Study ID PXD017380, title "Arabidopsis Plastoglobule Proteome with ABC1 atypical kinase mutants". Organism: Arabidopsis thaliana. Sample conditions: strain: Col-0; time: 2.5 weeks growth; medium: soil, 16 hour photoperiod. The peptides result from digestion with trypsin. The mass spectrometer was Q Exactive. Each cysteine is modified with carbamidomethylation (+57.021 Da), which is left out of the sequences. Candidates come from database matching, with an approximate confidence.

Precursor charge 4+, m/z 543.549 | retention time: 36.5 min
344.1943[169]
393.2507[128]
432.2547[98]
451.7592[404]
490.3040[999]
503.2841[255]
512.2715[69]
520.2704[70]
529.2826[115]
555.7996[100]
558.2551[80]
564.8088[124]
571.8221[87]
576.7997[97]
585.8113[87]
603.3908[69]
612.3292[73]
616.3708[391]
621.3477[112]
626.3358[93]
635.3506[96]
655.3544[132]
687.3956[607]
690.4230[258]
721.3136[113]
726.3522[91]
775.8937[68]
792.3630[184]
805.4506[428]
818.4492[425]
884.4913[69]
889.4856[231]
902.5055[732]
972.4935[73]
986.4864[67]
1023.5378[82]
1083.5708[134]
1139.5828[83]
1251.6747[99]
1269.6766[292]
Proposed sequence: IALGHYKNWSVPDSLPFVK, 99%
Mods: none | Intensity explained: 53% | Cleavages seen: 9 of 18 | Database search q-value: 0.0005 | Observed mass: 2170.167 Da
Marked peaks: 490.3040 y4, 902.5055 y8, 805.4506 y7, 451.7592 y8(2+), 1269.6766 b11, 690.4230 y6, 1083.5708 b9, 655.3544 b6, 393.2507 y3, 1251.6747 b11-18, 576.7997 b10-18(2+), 635.3506 b11(2+), 626.3358 b11-18(2+), 585.8113 b10(2+), 884.4913 y8-18, 603.3908 y5, 775.8937 b14-18(2+)